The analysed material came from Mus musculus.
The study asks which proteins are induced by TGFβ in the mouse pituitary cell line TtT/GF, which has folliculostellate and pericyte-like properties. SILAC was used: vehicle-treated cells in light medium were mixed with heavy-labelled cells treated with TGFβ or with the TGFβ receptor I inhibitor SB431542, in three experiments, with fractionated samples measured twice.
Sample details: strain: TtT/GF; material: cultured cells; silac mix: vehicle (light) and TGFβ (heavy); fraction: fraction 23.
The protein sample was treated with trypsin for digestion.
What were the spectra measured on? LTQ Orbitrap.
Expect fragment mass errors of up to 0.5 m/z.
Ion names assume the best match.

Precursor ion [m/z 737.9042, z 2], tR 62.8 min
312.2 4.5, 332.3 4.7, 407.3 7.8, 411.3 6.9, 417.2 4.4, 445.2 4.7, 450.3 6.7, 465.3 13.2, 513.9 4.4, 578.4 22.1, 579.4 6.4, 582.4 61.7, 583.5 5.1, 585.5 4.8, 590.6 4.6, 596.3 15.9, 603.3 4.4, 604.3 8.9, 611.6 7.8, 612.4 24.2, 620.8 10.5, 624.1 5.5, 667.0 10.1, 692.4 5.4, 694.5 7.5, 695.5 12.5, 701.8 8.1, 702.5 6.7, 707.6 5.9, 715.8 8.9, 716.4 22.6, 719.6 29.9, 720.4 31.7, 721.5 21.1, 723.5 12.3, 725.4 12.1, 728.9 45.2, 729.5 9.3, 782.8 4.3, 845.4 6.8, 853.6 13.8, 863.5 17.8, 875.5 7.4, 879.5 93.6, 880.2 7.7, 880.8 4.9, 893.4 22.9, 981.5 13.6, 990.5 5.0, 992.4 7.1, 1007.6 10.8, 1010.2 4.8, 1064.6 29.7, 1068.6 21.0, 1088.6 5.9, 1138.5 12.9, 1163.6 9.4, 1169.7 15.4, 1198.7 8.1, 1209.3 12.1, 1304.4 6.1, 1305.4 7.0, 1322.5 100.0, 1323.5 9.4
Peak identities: y4 = 465.3 | y5 = 612.4 | y6 = 725.4 | y7 = 853.6 | y8 = 981.5 | y9 = 1068.6 | y10 = 1169.7 | y10^2 = 585.5 | y11^2 = 620.8 | b4 = 407.3 | b8 = 863.5 | b10 = 1138.5 | b11 = 1209.3 | b12 = 1322.5 | b6-18 = 604.3 | b8-18 = 845.4 | b9-18 = 992.4 | p-18^2 = 728.9 | b12 isotope = 1323.5
Peptide call: AYATSQQIFQAIK(+6.02)
Estimated confidence: 0.99
Modified residues: a heavy SILAC label on K13 | Calculated mass: 1473.7923 Da | Error: +1.0 ppm | Protein match: MICOS complex subunit Mic27 (Apool, Q78IK4) | Residues: 168-180 | Measured neutral mass: 1473.794 Da